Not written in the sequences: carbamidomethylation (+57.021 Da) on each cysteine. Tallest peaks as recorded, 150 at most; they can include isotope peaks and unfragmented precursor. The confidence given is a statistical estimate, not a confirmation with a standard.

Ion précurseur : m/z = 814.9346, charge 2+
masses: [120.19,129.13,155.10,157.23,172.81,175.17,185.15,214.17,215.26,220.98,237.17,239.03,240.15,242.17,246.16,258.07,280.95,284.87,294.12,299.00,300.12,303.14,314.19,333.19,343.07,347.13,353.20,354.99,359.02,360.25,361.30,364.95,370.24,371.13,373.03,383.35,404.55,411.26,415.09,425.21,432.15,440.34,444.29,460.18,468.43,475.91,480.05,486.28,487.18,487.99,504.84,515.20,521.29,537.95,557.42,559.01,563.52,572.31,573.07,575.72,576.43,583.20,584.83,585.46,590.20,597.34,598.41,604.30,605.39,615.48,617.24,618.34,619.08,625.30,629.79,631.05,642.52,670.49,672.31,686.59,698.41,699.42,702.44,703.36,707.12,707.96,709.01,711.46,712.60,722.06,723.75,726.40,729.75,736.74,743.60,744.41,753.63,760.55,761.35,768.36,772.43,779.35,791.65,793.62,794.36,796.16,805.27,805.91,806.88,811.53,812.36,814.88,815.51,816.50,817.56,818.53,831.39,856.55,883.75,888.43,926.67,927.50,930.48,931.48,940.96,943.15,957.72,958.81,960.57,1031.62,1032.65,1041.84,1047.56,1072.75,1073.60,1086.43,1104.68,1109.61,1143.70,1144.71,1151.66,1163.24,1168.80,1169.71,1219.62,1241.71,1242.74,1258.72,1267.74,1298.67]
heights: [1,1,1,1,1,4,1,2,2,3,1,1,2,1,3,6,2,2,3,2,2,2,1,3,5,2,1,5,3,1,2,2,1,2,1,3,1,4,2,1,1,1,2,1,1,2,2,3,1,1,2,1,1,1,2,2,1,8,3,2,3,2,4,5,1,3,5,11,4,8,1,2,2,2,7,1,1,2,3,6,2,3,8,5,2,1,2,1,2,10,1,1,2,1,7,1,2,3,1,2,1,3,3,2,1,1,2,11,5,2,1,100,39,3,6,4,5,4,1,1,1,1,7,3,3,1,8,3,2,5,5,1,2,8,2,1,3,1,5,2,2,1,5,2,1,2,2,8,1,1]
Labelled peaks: y(1) +R (175.17) | y(2) +A (246.16) | y(5) +QQL (615.48) | y(6) +K (743.60) | y(7) +L (856.55) | y(8) +T (957.72) | y(9) +D (1072.75) | y(10) +A (1143.70) | y(11) +D (1258.72) | y(12)++ +L (686.59) | y(13)++ +A (722.06) | b(3) +ADA (258.07) | b(5) +LD (486.28) | b(6) +A (557.42) | b(7) +D (672.31) | y(1)-H2O (157.23) | y(11)-NH3 (1241.71) | b(3)-H2O (240.15) | b(4)-H2O (353.20) | prec-H2O++ (805.91) | y(6) isotope (744.41) | y(8) isotope (958.81) | y(9) isotope (1073.60) | y(10) isotope (1144.71)
Best hit: ADALDADTLKQQLAR
Estimated probability: 99%
Modifications: none
Molecular formula: C68H117N21O25
Calculated monoisotopic mass: 1627.8529 Da
Error: +1.0 ppm
From protein: GTPase Obg (obg, A9VYM4)
Protein's organism: Methylorubrum extorquens
Measured neutral mass: 1627.855 Da

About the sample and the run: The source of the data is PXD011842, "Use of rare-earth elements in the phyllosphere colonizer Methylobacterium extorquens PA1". organism=Methylorubrum extorquens PA1. Recorded for this sample: strain: PA1; material: bacterial cells. Peptides were produced with trypsin as the protease. Instrument: Orbitrap Fusion, HCD. Fragment tolerance: 0.5 m/z.